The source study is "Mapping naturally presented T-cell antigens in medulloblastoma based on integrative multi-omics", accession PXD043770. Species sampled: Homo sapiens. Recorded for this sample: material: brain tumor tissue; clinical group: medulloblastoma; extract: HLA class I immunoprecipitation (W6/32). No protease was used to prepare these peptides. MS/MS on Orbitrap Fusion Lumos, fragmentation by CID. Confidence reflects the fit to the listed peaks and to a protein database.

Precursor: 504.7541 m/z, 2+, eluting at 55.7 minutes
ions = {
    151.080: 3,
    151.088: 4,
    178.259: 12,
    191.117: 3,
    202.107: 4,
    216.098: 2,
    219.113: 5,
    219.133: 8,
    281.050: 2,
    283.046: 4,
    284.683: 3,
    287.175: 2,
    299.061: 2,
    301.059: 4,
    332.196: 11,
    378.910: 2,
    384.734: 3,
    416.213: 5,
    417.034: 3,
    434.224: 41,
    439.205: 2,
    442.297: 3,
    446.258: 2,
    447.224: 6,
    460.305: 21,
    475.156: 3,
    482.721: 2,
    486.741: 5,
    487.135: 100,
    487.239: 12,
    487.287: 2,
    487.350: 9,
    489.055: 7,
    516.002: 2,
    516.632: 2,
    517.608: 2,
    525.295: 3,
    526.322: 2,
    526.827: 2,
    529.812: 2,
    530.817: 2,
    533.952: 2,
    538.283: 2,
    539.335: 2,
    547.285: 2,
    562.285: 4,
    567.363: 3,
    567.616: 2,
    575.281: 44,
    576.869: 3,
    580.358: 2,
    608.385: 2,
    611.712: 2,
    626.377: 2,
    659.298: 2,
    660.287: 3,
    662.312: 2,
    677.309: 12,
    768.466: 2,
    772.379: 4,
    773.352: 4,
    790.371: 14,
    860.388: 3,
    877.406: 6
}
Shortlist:
* AFIDQSQSL [secure]
Formula: C44H69N11O16 | Share of listed intensity explained: 41% | Source protein: Ribonucleoside-diphosphate reductase large subunit (RRM1, P23921) | Residues: 700-708 | Observed mass: 1007.494 Da | Order taken from the database: A1-F2
Fragment assignments: y2+ (219.133) | y4+ (434.224) | y5+ (562.285) | y6+ (677.309) | b2+ (219.113) | b3+ (332.196) | b4+ (447.224) | b5+ (575.281) | b6+ (662.312) | b7+ (790.371) | b8+ (877.406) | y4-H2O+ (416.213) | y6-H2O+ (659.298) | y6-NH3+ (660.287) | y7-H2O+ (772.379) | b7-NH3+ (773.352) | a2+ (191.117) | a5+ (547.285) | internal-QS (216.098)